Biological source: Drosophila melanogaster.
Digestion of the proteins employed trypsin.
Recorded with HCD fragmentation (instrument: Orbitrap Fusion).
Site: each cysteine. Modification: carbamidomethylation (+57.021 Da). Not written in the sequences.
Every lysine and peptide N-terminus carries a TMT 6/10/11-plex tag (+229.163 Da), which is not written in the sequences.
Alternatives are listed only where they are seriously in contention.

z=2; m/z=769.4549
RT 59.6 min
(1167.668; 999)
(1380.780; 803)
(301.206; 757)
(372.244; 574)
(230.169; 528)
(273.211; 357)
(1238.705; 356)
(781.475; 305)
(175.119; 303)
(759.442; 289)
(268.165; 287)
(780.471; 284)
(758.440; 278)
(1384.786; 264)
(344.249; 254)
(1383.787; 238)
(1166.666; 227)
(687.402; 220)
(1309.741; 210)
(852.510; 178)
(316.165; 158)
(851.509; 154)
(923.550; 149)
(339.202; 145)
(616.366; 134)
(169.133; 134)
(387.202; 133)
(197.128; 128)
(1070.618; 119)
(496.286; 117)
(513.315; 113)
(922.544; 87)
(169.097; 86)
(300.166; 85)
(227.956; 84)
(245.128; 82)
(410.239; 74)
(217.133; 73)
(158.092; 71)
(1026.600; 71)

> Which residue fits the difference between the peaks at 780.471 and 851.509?
The difference is 71.038, which corresponds to alanine (A), residue mass 71.037.

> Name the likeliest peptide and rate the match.
AAPFAAPVAPVAAR, very high, 99%

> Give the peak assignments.
158.09 -> y1-NH3 | 169.10 -> internal AP | 169.13 -> internal PV-CO | 175.12 -> y1 | 197.13 -> internal PV | 217.13 -> internal PF-CO | 230.17 -> whole tag | 245.13 -> internal PF | 268.17 -> internal APV | 273.21 -> a1 | 300.17 -> y3-NH3 | 301.21 -> b1 | 316.17 -> internal APF | 339.20 -> internal AAPV | 344.25 -> a2 | 372.24 -> b2 | 387.20 -> internal APFA | 496.29 -> y5-NH3 | 513.32 -> y5 | 616.37 -> b4 | 687.40 -> b5 | 758.44 -> b6 | 780.47 -> y8 | 851.51 -> y9 | 922.54 -> y10 | 1166.67 -> y12